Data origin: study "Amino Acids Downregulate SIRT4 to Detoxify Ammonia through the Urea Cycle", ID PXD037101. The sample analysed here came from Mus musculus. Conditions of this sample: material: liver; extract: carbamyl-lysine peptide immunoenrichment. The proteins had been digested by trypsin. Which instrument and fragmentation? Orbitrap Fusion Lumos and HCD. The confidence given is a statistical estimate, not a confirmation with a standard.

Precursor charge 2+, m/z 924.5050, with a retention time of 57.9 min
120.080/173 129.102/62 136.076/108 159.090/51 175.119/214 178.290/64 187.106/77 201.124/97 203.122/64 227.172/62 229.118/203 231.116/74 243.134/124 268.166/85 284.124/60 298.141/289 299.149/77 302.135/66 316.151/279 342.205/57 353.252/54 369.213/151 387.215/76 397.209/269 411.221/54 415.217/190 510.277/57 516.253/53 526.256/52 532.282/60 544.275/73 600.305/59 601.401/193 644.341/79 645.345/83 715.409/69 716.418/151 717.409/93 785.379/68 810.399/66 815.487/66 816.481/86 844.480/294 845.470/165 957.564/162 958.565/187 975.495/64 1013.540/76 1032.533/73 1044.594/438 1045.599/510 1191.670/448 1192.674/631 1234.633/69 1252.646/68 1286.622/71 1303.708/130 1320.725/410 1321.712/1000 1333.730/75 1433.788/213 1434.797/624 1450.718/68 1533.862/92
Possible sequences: {"LDSVIEFSIQDSLLIR": 0.90}
Modified residues: none
Formula: C83H138N20O27
Calculated monoisotopic mass: 1847.0040 Da
Error: -4.6 ppm
Backbone bonds with an ion: 11 of 15
From protein: Adenylate kinase 2, mitochondrial (Ak2, Q9WTP6)
Precursor neutral mass: 1846.995 Da
Peak labels: 175.12 = y1 | 601.40 = y5 | 716.42 = y6 | 844.48 = y7 | 957.56 = y8 | 1044.59 = y9 | 1191.67 = y10 | 1320.73 = y11 | 1433.79 = y12 | 717.41 = y12^2 | 229.12 = b2 | 316.15 = b3 | 415.22 = b4 | 1303.71 = y11-NH3 | 298.14 = b3-H2O | 397.21 = b4-H2O | 201.12 = a2 | 187.11 = int SV | 227.17 = int LL | 243.13 = int IE | 284.12 = int DSV-H2O | 302.14 = int DSV | 120.08 = imm(F) | 958.57 = y8+i | 1045.60 = y9+i | 1192.67 = y10+i